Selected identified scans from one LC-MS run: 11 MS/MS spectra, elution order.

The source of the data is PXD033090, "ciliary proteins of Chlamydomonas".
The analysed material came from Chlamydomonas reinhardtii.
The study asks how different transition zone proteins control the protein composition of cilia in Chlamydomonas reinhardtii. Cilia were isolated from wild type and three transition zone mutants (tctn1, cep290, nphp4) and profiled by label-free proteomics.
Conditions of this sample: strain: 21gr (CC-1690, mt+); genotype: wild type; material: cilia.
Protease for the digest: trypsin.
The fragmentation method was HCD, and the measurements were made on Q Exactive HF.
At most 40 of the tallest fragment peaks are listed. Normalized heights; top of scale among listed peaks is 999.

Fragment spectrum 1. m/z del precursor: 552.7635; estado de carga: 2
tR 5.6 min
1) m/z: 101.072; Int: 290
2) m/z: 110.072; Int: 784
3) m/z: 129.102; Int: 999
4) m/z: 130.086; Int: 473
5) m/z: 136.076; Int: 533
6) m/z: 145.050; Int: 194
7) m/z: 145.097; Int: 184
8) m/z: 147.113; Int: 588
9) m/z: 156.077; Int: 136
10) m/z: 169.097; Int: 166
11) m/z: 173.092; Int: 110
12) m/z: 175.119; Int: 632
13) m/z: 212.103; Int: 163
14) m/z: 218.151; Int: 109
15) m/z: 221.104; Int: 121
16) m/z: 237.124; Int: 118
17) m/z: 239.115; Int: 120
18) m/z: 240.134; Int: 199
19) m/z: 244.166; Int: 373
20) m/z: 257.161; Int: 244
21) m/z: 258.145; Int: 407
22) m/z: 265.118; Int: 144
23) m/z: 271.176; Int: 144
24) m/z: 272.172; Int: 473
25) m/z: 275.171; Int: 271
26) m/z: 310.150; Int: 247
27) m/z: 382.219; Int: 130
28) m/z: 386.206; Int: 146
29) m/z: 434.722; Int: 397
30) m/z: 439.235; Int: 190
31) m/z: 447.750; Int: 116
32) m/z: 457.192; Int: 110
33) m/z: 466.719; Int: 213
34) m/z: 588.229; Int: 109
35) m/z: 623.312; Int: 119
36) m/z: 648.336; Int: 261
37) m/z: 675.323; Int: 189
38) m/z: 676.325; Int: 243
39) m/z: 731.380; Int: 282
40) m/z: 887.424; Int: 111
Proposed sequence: ATHM(ox)MLEQK (98%)
Share of listed intensity explained: 56% | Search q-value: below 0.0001 | Protein: Cilia- and flagella-associated protein 45 (CFAP45, A8I9E8)
Peak labels: Q immonium = 101.072, H immonium = 110.072, y1-H2O = 129.102, y1-NH3 = 130.086, a2 = 145.097, y1 = 147.113, b2 = 173.092, y2-H2O = 257.161, y2-NH3 = 258.145, y2 = 275.171, b3 = 310.150, y3-H2O = 386.206, y7-CH4SO^2+ = 434.722, b4 = 457.192, y7^2+ = 466.719, b5 = 588.229, y5 = 648.336, y6-CH4SO = 731.380

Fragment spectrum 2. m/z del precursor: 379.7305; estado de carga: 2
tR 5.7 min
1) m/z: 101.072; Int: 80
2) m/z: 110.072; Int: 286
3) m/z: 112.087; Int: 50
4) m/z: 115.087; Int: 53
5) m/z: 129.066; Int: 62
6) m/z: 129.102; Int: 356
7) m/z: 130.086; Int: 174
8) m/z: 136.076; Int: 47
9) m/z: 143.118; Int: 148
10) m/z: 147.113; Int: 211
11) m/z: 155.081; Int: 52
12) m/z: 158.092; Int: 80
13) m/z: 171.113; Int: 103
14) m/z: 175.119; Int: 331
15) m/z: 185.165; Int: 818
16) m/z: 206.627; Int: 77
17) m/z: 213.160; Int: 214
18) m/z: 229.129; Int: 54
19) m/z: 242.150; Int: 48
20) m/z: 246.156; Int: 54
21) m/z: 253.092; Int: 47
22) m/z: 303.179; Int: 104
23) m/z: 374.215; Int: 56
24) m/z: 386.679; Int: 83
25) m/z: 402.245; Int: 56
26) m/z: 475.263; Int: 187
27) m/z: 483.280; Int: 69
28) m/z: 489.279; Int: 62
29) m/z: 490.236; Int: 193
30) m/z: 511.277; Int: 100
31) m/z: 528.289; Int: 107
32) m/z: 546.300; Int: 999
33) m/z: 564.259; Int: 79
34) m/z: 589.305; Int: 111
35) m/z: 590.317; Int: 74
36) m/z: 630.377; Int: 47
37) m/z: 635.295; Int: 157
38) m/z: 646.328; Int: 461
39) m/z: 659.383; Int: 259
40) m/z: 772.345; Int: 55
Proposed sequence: VLATQAR (99%)
Share of listed intensity explained: 50% | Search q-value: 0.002 | Protein: Uncharacterized protein (CHLRE_07g321400v5, A0A2K3DJ22)
Peak labels: Q immonium = 101.072, R-NH3 immonium = 112.087, y1-NH3 = 158.092, y1 = 175.119, a2 = 185.165, b2 = 213.160, y2-NH3 = 229.129, y2 = 246.156, y3 = 374.215, y4 = 475.263, y5-H2O = 528.289, y5 = 546.300, y6 = 659.383

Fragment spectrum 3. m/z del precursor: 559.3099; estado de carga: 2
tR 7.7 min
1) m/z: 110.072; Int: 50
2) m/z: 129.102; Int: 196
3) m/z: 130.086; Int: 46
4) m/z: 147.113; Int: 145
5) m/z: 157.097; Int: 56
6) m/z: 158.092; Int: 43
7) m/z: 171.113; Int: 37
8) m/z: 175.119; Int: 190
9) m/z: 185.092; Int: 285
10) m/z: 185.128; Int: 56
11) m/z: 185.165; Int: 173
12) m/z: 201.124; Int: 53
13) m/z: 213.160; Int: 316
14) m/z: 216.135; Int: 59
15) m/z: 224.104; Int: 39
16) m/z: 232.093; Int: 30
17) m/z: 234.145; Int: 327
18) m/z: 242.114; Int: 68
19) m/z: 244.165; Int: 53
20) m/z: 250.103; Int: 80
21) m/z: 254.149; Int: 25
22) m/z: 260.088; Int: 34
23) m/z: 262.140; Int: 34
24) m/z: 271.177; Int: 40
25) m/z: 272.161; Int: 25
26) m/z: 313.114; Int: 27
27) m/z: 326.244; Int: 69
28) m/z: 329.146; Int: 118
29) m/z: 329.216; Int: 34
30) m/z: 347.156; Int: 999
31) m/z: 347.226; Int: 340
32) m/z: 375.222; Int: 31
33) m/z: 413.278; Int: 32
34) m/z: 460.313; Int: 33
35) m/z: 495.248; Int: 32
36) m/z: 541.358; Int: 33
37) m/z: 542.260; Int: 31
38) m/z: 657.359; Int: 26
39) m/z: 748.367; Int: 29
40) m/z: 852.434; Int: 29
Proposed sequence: KAAVVADNMAK (90%)
Share of listed intensity explained: 12% | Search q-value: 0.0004 | Protein: Elongation factor 3 (CHLRE_04g222700v5, A8ISZ1)
Peak labels: y1-H2O = 129.102, y1-NH3 = 130.086, y1 = 147.113, y2-NH3 = 201.124, b3-NH3 = 254.149, b3 = 271.177, y7 = 748.367

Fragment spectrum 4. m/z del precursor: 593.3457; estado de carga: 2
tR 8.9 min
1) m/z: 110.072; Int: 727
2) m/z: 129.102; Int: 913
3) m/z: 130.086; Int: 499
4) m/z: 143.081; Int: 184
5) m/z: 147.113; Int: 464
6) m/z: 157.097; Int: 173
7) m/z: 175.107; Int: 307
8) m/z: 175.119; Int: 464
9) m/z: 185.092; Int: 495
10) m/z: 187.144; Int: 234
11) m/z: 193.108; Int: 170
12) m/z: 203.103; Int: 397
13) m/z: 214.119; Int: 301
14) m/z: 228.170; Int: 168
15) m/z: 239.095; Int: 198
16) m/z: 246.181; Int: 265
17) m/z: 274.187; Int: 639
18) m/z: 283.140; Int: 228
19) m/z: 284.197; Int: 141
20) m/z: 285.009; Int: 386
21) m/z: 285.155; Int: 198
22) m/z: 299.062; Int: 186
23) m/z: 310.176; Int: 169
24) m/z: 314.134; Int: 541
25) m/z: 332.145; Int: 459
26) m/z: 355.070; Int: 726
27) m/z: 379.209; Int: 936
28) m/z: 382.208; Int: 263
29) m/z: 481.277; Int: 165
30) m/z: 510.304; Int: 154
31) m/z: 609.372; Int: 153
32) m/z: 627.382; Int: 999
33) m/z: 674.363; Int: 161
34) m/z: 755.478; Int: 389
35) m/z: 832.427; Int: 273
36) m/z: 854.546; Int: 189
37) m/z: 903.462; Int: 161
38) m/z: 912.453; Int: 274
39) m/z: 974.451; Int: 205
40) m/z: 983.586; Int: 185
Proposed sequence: TTEVKPGQVVK (99%)
Share of listed intensity explained: 50% | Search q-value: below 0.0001
Peak labels: y1-H2O = 129.102, y1-NH3 = 130.086, y1 = 147.113, a2 = 175.107, b2-H2O = 185.092, b2 = 203.103, y2-H2O = 228.170, y2 = 246.181, internal PGQ = 283.140, internal GQV = 285.155, b3-H2O = 314.134, b3 = 332.145, internal PGQV = 382.208, internal PGQVV = 481.277, y6 = 627.382, y7 = 755.478, y8 = 854.546, y9 = 983.586

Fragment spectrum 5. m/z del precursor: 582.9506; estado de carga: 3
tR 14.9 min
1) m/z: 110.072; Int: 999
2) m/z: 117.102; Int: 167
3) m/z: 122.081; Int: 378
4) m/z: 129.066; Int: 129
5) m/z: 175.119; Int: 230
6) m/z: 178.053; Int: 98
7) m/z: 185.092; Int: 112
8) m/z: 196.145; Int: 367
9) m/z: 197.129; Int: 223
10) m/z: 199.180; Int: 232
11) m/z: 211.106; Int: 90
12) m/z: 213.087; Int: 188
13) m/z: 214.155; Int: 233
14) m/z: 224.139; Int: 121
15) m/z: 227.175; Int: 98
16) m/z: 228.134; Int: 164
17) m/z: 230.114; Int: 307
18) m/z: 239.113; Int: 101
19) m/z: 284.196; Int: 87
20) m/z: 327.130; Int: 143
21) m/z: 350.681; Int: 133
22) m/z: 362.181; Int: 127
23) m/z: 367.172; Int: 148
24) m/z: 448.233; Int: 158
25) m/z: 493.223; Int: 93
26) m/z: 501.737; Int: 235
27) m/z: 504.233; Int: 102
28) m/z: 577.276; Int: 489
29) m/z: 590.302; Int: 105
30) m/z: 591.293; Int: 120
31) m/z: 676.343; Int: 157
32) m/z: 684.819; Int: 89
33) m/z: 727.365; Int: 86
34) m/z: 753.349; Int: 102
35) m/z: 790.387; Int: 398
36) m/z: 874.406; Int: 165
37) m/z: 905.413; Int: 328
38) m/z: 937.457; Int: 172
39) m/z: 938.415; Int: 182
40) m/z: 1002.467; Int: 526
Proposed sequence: QIHTQHPDNVEC(cam)LR (99%)
Share of listed intensity explained: 68% | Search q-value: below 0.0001
Peak labels: H immonium = 110.072, y1 = 175.119, internal PD-CO = 185.092, internal PD = 213.087, a2 = 214.155, b2-H2O = 224.139, internal TQ = 230.114, internal HT = 239.113, internal PDN = 327.130, b3-NH3 = 362.181, internal HTQ = 367.172, y3 = 448.233, y8-NH3^2+ = 493.223, y8^2+ = 501.737, internal HTQH = 504.233, y4 = 577.276, b5-H2O = 590.302, b5-NH3 = 591.293, y5 = 676.343, y11^2+ = 684.819, b6-H2O = 727.365, y12^2+ = 753.349, y6 = 790.387, y7 = 905.413, y8 = 1002.467

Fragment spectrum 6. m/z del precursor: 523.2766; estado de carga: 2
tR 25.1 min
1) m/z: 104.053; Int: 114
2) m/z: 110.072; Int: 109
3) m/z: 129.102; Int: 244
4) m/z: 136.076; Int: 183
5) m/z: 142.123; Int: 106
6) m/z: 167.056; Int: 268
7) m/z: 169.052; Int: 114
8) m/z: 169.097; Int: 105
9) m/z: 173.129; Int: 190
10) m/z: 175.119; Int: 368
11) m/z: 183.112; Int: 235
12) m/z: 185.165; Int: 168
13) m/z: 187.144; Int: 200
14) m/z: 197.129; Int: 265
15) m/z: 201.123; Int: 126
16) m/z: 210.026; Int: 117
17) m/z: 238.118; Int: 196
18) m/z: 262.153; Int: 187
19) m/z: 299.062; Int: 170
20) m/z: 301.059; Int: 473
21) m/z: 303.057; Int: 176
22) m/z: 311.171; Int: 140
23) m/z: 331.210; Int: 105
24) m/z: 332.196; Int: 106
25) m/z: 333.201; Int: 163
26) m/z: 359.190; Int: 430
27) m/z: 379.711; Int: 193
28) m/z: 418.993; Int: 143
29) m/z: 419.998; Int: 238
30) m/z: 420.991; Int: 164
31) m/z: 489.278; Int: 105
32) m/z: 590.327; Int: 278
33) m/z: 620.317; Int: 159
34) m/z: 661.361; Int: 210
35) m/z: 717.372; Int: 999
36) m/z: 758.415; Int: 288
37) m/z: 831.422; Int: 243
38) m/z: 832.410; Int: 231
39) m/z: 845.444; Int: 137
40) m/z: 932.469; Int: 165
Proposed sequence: LTNPGTMGVR (99%)
Share of listed intensity explained: 37% | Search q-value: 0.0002 | Protein: Presenilin (CHLRE_02g078858v5, A0A2K3E0E4)
Peak labels: M immonium = 104.053, y1 = 175.119, a2 = 187.144, b2-H2O = 197.129, b3-H2O = 311.171, y3 = 331.210, y7^2+ = 359.190, y6 = 620.317, y7 = 717.372, y8 = 831.422, y9 = 932.469

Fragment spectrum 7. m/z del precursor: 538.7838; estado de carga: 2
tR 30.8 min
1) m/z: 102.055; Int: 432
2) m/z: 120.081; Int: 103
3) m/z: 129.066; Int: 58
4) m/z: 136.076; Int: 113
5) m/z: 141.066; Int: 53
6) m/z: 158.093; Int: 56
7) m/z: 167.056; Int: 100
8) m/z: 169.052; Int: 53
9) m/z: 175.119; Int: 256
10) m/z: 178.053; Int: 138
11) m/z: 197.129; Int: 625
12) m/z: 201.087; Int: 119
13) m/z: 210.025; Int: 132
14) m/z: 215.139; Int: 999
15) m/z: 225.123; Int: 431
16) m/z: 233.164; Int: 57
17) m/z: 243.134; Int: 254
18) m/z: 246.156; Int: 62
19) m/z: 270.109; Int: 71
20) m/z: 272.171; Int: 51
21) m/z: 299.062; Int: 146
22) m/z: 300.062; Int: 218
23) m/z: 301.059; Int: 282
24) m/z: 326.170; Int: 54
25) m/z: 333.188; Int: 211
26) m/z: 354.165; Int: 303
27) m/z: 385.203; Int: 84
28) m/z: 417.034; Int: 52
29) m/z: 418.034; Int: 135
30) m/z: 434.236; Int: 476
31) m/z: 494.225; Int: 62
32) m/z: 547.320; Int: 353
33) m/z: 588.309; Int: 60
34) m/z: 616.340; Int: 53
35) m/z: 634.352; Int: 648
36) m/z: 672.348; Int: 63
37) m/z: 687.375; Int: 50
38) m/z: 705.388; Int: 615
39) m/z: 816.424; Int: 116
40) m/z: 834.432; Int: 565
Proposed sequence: ELEASLTSAR (99%)
Share of listed intensity explained: 69% | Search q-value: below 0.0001 | Protein: Tektin (CHLREDRAFT_24358, A8J8F6)
Peak labels: a1 = 102.055, y1-NH3 = 158.093, y1 = 175.119, internal EA = 201.087, a2 = 215.139, b2-H2O = 225.123, b2 = 243.134, y2 = 246.156, y3 = 333.188, b3-H2O = 354.165, y4 = 434.236, y5 = 547.320, y6-H2O = 616.340, y6 = 634.352, y7-H2O = 687.375, y7 = 705.388, y8-H2O = 816.424, y8 = 834.432

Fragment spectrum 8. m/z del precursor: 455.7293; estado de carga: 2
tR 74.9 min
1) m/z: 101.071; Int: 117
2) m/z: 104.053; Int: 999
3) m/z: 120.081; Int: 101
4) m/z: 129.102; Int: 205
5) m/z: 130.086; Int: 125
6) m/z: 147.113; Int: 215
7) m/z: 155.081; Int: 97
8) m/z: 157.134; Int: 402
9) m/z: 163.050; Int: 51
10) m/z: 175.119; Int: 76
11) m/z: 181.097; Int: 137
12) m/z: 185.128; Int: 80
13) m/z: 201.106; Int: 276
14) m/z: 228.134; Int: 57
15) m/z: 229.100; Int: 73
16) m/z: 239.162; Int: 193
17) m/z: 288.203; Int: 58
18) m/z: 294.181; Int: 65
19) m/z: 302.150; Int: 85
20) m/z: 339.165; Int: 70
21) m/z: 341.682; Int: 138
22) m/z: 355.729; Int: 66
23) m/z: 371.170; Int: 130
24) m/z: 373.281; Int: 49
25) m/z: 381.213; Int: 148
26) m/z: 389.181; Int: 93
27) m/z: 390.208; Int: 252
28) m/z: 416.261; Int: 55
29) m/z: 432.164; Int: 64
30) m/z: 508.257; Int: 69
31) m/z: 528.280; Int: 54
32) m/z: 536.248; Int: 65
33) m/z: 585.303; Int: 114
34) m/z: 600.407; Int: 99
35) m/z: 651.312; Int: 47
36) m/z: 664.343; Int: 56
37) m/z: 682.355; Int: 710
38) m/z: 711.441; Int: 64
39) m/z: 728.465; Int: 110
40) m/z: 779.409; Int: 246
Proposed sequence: MPPGFSFK (99%)
Share of listed intensity explained: 67% | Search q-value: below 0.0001 | Protein: Uncharacterized protein (CHLRE_08g358561v5, A0A2K3DGA2)
Peak labels: M immonium = 104.053, F immonium = 120.081, y1-H2O = 129.102, y1-NH3 = 130.086, y1 = 147.113, internal PG = 155.081, a2 = 201.106, b2 = 229.100, y2 = 294.181, internal PGF = 302.150, y6^2+ = 341.682, y3 = 381.213, internal PGFS = 389.181, y7^2+ = 390.208, y4 = 528.280, internal PGFSF = 536.248, y5 = 585.303, y6-H2O = 664.343, y6 = 682.355, y7 = 779.409

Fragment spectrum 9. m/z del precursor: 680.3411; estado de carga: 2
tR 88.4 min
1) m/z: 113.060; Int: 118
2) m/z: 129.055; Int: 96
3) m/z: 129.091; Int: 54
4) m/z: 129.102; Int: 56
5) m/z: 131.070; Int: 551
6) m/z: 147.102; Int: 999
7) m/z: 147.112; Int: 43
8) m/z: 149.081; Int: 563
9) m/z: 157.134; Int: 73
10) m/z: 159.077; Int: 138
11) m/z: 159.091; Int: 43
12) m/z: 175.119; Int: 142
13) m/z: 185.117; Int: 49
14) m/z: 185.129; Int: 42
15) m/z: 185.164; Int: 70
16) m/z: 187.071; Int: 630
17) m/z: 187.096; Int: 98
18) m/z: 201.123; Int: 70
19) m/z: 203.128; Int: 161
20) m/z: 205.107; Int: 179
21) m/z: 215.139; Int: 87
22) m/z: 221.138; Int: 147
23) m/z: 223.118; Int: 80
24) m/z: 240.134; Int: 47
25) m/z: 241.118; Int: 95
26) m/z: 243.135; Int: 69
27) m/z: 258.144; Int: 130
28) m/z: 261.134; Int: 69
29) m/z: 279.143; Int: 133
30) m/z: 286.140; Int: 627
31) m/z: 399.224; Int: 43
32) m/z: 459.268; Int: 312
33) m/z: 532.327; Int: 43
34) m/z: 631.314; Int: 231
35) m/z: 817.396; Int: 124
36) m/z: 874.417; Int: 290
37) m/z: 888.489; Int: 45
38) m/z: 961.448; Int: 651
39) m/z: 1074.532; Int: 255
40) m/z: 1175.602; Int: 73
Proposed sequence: DAVISGWGDGNIR (99%)
Share of listed intensity explained: 48% | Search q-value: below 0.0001 | Protein: Uncharacterized protein (CHLRE_17g728650v5, A0A2K3CQT7)
Peak labels: a2 = 159.077, W immonium = 159.091, y1 = 175.119, b2 = 187.071, internal IS = 201.123, a3 = 258.144, b3 = 286.140, b4 = 399.224, y4 = 459.268, y6 = 631.314, y7 = 817.396, y8 = 874.417, y9 = 961.448, y10 = 1074.532

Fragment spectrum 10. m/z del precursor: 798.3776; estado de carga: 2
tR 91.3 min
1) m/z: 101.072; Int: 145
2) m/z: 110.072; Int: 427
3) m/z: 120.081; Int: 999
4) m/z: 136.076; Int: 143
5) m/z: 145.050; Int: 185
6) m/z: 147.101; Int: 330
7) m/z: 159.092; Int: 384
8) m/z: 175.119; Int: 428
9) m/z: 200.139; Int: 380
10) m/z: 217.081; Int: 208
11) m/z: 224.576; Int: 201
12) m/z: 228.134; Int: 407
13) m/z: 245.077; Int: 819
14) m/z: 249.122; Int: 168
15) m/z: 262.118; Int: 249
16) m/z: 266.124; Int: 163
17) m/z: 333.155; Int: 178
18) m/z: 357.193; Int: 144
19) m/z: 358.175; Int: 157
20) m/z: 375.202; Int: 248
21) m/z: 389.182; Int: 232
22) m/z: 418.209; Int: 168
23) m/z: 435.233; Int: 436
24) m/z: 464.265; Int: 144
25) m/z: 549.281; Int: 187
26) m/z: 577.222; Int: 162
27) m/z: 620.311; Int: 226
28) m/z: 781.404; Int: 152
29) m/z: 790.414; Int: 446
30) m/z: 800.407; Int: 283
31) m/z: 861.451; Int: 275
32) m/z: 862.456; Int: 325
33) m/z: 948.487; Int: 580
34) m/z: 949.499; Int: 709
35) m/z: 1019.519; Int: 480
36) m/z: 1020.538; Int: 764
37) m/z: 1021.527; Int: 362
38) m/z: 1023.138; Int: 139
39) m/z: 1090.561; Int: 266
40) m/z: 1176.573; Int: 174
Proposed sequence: DEFNAASAGLANPYR (99%)
Share of listed intensity explained: 49% | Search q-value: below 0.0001 | Protein: Flagellar associated protein (CHLRE_05g245701v5, A0A2K3DS96)
Peak labels: F immonium = 120.081, Y immonium = 136.076, y1 = 175.119, a2 = 217.081, b2 = 245.077, internal FN = 262.118, internal FNA = 333.155, y3-NH3 = 418.209, y3 = 435.233, y4 = 549.281, b5 = 577.222, y5 = 620.311, y7 = 790.414, y8 = 861.451, y9 = 948.487, y10 = 1019.519, y11 = 1090.561

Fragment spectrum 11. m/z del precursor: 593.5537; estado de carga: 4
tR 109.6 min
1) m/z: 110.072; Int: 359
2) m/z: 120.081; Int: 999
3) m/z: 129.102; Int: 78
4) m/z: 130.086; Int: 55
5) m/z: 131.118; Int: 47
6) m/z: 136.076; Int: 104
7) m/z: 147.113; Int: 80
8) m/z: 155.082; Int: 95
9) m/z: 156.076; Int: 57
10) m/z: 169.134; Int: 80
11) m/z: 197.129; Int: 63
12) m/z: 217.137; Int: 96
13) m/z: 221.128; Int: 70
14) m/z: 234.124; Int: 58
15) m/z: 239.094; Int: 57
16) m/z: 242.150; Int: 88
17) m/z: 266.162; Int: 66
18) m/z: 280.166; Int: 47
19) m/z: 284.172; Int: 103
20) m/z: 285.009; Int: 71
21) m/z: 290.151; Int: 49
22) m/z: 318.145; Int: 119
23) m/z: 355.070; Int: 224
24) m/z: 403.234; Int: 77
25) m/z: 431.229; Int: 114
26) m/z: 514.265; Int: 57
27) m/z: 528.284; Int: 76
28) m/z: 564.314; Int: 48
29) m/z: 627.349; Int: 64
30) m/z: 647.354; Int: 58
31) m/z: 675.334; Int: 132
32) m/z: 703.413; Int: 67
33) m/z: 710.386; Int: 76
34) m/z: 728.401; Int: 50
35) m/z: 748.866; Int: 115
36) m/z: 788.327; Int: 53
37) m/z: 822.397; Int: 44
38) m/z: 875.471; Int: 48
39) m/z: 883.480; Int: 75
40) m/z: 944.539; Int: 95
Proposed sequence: LPGYPVTFFAEEHHVYSLHK (99%)
Share of listed intensity explained: 74% | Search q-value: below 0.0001 | Protein: Nephrocystin 3-like N-terminal domain-containing protein (CHLRE_01g039500v5, A0A2K3E799)
Peak labels: H immonium = 110.072, F immonium = 120.081, y1-H2O = 129.102, y1-NH3 = 130.086, Y immonium = 136.076, y1 = 147.113, internal PG = 155.082, internal PV-CO = 169.134, internal PV = 197.129, y2-H2O = 266.162, y2 = 284.172, internal PGY = 318.145, a4 = 403.234, b4 = 431.229, internal PGYPV = 514.265, b5 = 528.284, b6 = 627.349, y5 = 647.354, y11^2+ = 675.334, b7-H2O = 710.386, b7 = 728.401, y12^2+ = 748.866, y13^2+ = 822.397, b8 = 875.471, y7 = 883.480